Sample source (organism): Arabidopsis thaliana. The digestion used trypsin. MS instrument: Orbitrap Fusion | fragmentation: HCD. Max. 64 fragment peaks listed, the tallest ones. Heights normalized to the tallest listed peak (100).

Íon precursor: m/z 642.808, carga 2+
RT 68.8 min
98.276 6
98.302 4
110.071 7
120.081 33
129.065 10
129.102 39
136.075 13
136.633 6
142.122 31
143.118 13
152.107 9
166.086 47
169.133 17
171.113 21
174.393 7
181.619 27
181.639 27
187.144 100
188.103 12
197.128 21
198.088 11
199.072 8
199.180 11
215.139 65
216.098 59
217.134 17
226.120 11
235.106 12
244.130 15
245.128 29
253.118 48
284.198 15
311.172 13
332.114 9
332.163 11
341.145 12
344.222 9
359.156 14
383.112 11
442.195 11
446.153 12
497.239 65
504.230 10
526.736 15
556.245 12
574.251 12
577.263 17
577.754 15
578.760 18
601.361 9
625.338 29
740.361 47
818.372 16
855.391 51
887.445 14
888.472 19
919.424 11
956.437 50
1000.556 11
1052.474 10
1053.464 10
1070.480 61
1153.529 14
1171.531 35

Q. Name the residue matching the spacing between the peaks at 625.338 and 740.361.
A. A gap of 115.023 fits aspartate (D), residue mass 115.027.

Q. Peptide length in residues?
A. Residue count: 11.

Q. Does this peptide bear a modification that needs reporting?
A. None.

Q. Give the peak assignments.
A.
y1 +F: 166.09
y2 +S: 253.12
y4 +PF: 497.24
y5 +K: 625.34
y6 +D: 740.36
y7 +D: 855.39
y8 +T: 956.44
y9 +N: 1070.48
y10 +T: 1171.53
b2 +IT: 215.14
y2-18: 235.11
y9-18: 1052.47
y9-18(2+): 526.74
y10-18(2+): 577.26
y10-17(2+): 577.75
b2-18: 197.13
b3-18: 311.17
a2: 187.14
internal TN-28: 188.10
internal TN-18: 198.09
internal TN: 216.10
internal PF-28: 217.13
internal DK: 244.13
internal PF: 245.13
internal PFS: 332.16
internal DDK: 359.16
internal NTDD: 446.15
F immonium: 120.08

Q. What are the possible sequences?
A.
#1 ITNTDDKPFSF (prob. 0.99)

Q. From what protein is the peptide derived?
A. glucose-6-phosphate 1-epimerase (At5g66530, Q9FJY6), residues 171 to 181 (other genes whose proteins hold it: 3).

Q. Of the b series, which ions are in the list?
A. b2.

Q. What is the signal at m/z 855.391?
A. You are looking at y7 at m/z 855.391, which corresponds to the last 7 residues (DDKPFSF), charge 1+.